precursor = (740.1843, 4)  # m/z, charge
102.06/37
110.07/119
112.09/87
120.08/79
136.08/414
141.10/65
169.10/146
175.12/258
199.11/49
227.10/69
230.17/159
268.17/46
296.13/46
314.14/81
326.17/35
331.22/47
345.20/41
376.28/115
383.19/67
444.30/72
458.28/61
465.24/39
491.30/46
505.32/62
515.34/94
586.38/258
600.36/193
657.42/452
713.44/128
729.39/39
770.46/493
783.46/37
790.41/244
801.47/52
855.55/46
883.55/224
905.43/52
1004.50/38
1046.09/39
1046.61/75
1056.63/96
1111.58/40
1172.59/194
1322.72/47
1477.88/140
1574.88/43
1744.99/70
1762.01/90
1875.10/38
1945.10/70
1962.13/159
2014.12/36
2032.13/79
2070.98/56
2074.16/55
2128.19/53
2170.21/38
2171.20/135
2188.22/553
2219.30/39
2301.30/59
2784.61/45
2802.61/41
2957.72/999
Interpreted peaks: 102.06: imm E | 112.09: imm R-NH3 | 175.12: y1 | 230.17: whole tag | 296.13: internal-PES-H2O | 314.14: internal-PES | 331.22: b1 | 444.30: b2 | 515.34: b3 | 586.38: b4 | 657.42: b5 | 1046.09: y19++ | 1322.72: y12 | 1574.88: y14-NH3 | 1744.99: y16-NH3 | 1762.01: y16 | 1875.10: y17 | 1945.10: y18-NH3 | 1962.13: y18 | 2074.16: y19-NH3 | 2170.21: y20-H2O | 2171.20: y20-NH3 | 2188.22: y20 | 2301.30: y21 | 2957.72: prec
Candidate: [TMT6plex]-TLAAALPESIAVIRPGNPALAEELRR
Match probability: 0.90
Precursor mass error: +1.9 ppm; Backbone bonds with an ion: 12 of 25; Measured neutral mass: 2956.708 Da; Order not fixed by the main ion series: A11-R14, P15-R25

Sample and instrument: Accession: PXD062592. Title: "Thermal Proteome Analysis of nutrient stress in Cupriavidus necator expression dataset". The sample derives from Cupriavidus necator H16. Conditions of this sample: strain: H16; material: cells. Proteins were digested with trypsin. The spectra were recorded on Q Exactive. The software merged each recognised isotope cluster into one peak at charge 1.